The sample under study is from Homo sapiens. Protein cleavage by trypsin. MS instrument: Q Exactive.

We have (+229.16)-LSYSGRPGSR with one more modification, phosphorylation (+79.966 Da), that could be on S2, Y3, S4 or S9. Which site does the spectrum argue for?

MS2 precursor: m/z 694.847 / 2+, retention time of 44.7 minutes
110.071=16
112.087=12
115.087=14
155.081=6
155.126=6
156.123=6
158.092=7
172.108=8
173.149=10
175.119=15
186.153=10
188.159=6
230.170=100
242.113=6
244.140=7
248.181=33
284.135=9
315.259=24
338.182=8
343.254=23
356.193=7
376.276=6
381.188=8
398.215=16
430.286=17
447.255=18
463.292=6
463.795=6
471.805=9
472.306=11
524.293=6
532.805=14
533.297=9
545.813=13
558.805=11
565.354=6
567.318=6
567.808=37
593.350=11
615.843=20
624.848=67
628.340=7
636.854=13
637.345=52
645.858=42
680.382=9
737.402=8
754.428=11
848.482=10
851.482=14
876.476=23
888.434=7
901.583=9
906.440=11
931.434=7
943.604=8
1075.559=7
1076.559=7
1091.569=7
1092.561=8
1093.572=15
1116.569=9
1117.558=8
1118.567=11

Judged by b6²⁺ at 447.255, b4 at 680.382 and b5 at 737.402, the fit is to S9 and not to S4. Ion evidence (b6²⁺ at 447.255, b3 at 593.350 and b4 at 680.382) fits S9, not Y3. A modification at S9 accounts for b2 at 430.286, b6²⁺ at 447.255 and b3 at 593.350, whereas one at S2 does not. So it is S9: (+229.16)-LSYSGRPGS(+79.97)R.

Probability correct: 99%
Peaks accounted for: R-NH3 immonium 112.09, y1-NH3 158.09, y1 175.12, cleaved tag 230.17, y2-H3PO4 244.14, a1 315.26, b1 343.25, y4-H3PO4 398.22, b2 430.29, b6²⁺ 447.26, b8²⁺ 524.29, b9-H3PO4²⁺ 558.81, a3 565.35, b3 593.35, prec-H3PO4²⁺ 645.86, b4 680.38, b5 737.40, b6-NH3 876.48